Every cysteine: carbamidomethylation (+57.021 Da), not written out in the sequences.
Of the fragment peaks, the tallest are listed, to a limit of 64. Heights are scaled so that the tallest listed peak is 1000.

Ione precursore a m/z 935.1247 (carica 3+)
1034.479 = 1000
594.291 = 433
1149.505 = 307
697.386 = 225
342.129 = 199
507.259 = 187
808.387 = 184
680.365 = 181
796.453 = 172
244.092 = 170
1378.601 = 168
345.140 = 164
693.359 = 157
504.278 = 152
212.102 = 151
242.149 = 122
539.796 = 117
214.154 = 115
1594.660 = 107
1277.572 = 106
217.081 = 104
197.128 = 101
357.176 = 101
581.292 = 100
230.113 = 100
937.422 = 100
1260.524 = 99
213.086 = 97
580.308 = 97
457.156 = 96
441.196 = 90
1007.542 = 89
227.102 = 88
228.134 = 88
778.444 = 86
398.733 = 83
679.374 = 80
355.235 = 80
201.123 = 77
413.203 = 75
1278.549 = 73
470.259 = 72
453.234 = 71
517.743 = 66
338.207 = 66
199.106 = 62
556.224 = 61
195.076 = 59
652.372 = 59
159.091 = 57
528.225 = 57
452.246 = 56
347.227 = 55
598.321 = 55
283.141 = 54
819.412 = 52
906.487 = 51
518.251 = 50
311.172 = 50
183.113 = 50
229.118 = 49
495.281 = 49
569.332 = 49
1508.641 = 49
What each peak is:
y3: 347.23
y4: 507.26
y5: 594.29
y6: 693.36
y7: 808.39
y8: 937.42
y9: 1034.48
y9++: 517.74
y10: 1149.51
y11: 1277.57
y12: 1378.60
b2: 242.15
b3: 355.24
b4: 470.26
b5: 598.32
b6: 697.39
b7: 796.45
y11-NH3: 1260.52
b3-NH3: 338.21
b4-H2O: 452.25
b4-NH3: 453.23
b5-H2O: 580.31
b5-NH3: 581.29
b6-H2O: 679.37
b6-NH3: 680.37
b7-H2O: 778.44
b9-H2O: 1007.54
a2: 214.15
internal-LS-H2O: 183.11
internal-PE-CO: 199.11
internal-LS: 201.12
internal-QT-H2O: 212.10
internal-DP: 213.09
internal-SE: 217.08
internal-PE: 227.10
internal-QV: 228.13
internal-ID: 229.12
internal-QT: 230.11
internal-DQ: 244.09
internal-DPE: 342.13
internal-TQD: 345.14
internal-IDQ: 357.18
internal-PEDV: 441.20
internal-DPED: 457.16
internal-PEDVS: 528.23
First choice: QLIDQVVQTALSETQDPEDVSCTVK (prob. 0.99)
Precursor mass error: -2.5 ppm
Share of listed intensity explained: 82%
Bonds covered: 16 of 24
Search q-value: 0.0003
Observed mass: 2802.352 Da
Residues the ladder does not order: Q1-L2, Q8-E13, T23-K25

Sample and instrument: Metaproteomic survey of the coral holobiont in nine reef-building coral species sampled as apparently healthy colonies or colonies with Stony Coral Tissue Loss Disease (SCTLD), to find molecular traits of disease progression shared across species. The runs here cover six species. Recorded for this sample: organism: Dichocoenia stokesii; material: coral nubbin (tissue with skeleton). The proteins had been digested by trypsin. Analysis was carried out on Orbitrap Fusion Lumos.